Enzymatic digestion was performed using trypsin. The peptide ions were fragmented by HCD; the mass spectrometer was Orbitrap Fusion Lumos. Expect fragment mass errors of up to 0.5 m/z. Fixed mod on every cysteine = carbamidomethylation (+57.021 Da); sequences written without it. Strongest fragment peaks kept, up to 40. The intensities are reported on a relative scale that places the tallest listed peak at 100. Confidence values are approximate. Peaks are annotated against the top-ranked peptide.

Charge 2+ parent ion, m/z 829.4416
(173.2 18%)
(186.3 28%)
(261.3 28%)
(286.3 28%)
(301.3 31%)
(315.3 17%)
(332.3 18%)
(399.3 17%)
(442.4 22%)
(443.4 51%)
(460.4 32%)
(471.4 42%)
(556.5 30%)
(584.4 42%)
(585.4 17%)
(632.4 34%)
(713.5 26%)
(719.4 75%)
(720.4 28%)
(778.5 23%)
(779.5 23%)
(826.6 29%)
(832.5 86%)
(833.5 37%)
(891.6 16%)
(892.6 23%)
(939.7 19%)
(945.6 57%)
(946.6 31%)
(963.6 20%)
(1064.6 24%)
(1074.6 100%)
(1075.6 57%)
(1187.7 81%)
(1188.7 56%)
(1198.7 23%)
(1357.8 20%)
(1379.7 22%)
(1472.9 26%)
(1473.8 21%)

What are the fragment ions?
261.3  y2 +NK
332.3  y3 +A
460.4  y4 +Q
632.4  y6 +GD
719.4  y7 +S
832.5  y8 +L
945.6  y9 +I
1074.6  y10 +E
1187.7  y11 +I
1357.8  y13 +GL
1472.9  y14 +D
186.3  b2 +GK
301.3  b3 +D
471.4  b5 +GL
584.4  b6 +I
713.5  b7 +E
826.6  b8 +I
939.7  b9 +L
1198.7  b12 +SGD
315.3  y3-NH3
442.4  y4-H2O
443.4  a5
556.5  a6
585.4  b6 13C
720.4  y7 13C
833.5  y8 13C
946.6  y9 13C
1075.6  y10 13C
1188.7  y11 13C
1473.8  y14 13C

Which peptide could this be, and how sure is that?
#1 GKDGLIEILSGDQANK, confident, 99%

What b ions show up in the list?
b2, b3, b5, b6, b7, b8, b9 and b12.

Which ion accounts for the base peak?
m/z 1074.6 is assigned as y10, that is, the last 10 residues (EILSGDQANK), charge 1+.

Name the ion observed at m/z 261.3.
Assignment for m/z 261.3: y2, i.e. the last 2 residues (NK), charge 1+.

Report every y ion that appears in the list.
y2, y3, y4, y6, y7, y8, y9, y10, y11, y13 and y14.